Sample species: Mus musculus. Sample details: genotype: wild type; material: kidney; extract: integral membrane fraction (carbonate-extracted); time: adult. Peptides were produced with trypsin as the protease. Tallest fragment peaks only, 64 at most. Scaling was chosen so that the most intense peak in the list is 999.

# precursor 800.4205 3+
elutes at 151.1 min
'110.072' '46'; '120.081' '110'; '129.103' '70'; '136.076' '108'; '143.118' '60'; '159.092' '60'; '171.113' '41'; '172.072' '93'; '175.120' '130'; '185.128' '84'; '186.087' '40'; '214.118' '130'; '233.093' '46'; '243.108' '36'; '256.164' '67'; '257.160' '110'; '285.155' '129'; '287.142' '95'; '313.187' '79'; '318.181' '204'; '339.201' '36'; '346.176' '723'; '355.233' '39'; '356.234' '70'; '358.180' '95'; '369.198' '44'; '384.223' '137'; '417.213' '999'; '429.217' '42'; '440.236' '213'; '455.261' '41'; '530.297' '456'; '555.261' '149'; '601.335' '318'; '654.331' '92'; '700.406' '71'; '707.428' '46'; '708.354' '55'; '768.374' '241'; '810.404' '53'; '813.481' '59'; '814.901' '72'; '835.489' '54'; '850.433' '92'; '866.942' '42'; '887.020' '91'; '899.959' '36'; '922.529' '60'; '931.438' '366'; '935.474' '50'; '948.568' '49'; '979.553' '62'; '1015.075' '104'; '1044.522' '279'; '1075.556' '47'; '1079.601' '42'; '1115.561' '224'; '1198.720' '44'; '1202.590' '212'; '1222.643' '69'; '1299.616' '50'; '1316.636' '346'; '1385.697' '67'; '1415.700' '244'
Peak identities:
175.120,y1+
369.198,y3+
440.236,y4+
555.261,y5+
654.331,y6+
768.374,y7+
931.438,y8+
1044.522,y9+
1115.561,y10+
1202.590,y11+
1316.636,y12+
1415.700,y13+
708.354,y13++
850.433,y17++
899.959,y18++
935.474,y19++
233.093,b2+
346.176,b3+
417.213,b4+
530.297,b5+
601.335,b6+
700.406,b7+
1299.616,y12-NH3+
318.181,a3+
143.118,int. GL-CO
171.113,int. GL
185.128,int. LA
186.087,int. AGG
214.118,int. VN
256.164,int. ALA
285.155,int. VAGG
313.187,int. VVN
355.233,int. GLAL
110.072,imm. H
120.081,imm. F
136.076,imm. Y
Best match: (fo)-FGLALAVAGGVVNSALYNVDAGHR
Confidence: 0.90
Chemical formula: C107H167N31O32
Theoretical neutral mass: 2398.2393 Da
Mass error: +0.1 ppm
Intensity explained: 78%
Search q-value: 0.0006
Precursor neutral mass: 2398.240 Da
Stretches of unproven order: F1-G2, A8-V11, G22-H23